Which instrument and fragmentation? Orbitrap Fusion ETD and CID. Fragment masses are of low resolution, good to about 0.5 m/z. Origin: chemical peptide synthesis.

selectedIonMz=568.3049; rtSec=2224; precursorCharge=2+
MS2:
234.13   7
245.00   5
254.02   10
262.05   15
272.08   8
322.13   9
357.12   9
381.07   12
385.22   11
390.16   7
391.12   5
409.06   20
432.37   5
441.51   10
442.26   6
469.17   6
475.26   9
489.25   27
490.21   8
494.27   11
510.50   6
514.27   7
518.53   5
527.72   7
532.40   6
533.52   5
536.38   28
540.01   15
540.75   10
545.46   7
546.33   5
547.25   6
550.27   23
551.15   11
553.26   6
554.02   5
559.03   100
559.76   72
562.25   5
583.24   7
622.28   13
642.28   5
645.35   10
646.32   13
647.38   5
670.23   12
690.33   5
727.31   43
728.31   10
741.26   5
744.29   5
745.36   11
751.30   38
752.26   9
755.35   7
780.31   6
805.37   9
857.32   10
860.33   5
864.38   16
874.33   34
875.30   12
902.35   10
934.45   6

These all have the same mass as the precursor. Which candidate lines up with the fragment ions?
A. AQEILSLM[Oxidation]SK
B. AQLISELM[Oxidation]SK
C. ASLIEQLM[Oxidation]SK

(C)
Matched b and y ions stand at 9 for A, 8 for B and 15 for C.

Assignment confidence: confident
Matched peaks:
m/z 234.13: y2
m/z 254.02: b3-H2O
m/z 272.08: b3
m/z 357.12: a4
m/z 381.07: y3
m/z 385.22: b4
m/z 489.25: y8++
m/z 494.27: y4
m/z 514.27: b5
m/z 559.03: p-H2O++
m/z 622.28: y5
m/z 642.28: b6
m/z 751.30: y6
m/z 752.26: y6 iso1
m/z 755.35: b7
m/z 864.38: y7
m/z 902.35: b8